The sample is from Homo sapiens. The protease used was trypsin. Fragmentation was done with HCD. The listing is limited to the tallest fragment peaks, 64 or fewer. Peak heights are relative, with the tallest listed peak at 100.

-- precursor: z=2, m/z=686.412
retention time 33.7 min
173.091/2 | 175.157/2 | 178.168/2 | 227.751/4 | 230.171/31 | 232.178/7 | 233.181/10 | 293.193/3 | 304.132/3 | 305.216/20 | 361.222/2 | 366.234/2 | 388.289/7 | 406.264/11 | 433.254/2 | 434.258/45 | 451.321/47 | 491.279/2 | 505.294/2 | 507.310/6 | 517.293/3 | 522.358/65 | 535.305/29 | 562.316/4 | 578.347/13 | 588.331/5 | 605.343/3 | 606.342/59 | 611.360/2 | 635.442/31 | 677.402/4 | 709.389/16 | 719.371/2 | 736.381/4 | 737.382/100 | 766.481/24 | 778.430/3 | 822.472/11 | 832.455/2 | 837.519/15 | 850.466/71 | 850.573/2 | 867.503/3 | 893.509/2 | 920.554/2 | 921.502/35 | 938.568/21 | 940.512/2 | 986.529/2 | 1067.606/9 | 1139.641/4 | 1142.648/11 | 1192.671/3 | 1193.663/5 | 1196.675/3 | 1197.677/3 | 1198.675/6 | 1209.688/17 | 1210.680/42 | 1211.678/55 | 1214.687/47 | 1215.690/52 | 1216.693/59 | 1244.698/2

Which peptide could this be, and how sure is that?
[+304.2071]-ETAMIAK[+304.2071] 99%

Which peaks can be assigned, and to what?
173.091: internal TA
304.132: internal TAM
305.216: tag ion
406.264: a1
434.258: b1
451.321: y1
507.310: a2
517.293: b2-18
522.358: y2
535.305: b2
578.347: a3
588.331: b3-18
606.342: b3
635.442: y3
677.402: p-18^2
709.389: a4
719.371: b4-18
737.382: b4
766.481: y4
822.472: a5
832.455: b5-18
837.519: y5
850.466: b5
893.509: a6
920.554: y6-18
921.502: b6
938.568: y6

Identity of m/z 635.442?
The peak at m/z 635.442 comes from y3, that is, the last 3 residues (IAK), charge 1+.